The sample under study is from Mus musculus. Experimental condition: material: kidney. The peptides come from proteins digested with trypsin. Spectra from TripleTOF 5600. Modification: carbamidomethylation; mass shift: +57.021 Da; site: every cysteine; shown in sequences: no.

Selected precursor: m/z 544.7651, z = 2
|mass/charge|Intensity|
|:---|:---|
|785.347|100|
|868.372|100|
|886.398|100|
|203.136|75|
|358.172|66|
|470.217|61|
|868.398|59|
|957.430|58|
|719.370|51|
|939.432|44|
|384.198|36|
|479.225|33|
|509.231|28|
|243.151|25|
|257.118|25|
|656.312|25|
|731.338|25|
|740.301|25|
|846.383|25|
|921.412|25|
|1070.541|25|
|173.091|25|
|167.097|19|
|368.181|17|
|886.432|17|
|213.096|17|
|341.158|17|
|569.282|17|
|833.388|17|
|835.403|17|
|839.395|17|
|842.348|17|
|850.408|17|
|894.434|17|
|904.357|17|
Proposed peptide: KNDPNSETAL
P(correct): 99%
Elemental formula: C44H73N13O19
Error: +1.0 ppm
Share of listed intensity explained: 55%
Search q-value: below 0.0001
From protein: Transmembrane and immunoglobulin domain-containing protein 1 (Tmigd1, Q9D7L8)
Protein's organism: Mus musculus
Measured neutral mass: 1087.516 Da
Order not shown by the fragments: K1-N2, P4-S6
Marked peaks:
b7	785.347
b8-H2O	868.372
b8	886.398
y2	203.136
b3	358.172
b9-H2O²⁺	470.217
b9	957.430
b9-H2O	939.432
b9²⁺	479.225
b6	656.312
y8	846.383